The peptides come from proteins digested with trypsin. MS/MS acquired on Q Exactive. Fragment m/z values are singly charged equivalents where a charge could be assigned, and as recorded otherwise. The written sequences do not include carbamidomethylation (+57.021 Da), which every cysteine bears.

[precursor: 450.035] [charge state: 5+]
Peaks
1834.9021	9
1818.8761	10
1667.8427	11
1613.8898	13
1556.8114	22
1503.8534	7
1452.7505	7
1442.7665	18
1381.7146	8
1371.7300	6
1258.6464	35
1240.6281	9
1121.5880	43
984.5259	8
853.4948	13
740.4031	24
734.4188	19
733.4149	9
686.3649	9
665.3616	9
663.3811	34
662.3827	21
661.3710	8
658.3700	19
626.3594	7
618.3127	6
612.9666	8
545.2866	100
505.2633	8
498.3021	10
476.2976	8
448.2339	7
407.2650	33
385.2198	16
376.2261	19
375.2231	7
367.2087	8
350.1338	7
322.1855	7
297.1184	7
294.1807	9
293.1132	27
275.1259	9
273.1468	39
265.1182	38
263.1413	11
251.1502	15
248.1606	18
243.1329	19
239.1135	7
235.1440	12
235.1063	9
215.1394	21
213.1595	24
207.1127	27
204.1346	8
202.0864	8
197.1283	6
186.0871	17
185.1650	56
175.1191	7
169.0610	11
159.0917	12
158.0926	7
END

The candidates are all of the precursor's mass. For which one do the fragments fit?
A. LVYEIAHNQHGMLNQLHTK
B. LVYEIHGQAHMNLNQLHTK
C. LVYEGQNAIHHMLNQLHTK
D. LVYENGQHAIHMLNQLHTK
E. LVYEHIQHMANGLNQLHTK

The peptide is LVYEGQNAIHHMLNQLHTK (C). The b and y ion matches total 10 for A, 10 for B, 16 for C, 12 for D and 9 for E.

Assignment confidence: high
Labelled peaks: 185.1650 [a2], 213.1595 [b2], 248.1606 [y2], 322.1855 [int(AIH)], 350.1338 [int(YEG)], 367.2087 [y3-H2O], 376.2261 [b3], 385.2198 [y3], 498.3021 [y4], 505.2633 [b4], 626.3594 [y5], 686.3649 [y11++], 740.4031 [y6], 853.4948 [y7], 984.5259 [y8], 1121.5880 [y9], 1240.6281 [y10-H2O], 1258.6464 [y10], 1371.7300 [y11], 1442.7665 [y12], 1556.8114 [y13], 1667.8427 [y14-NH3]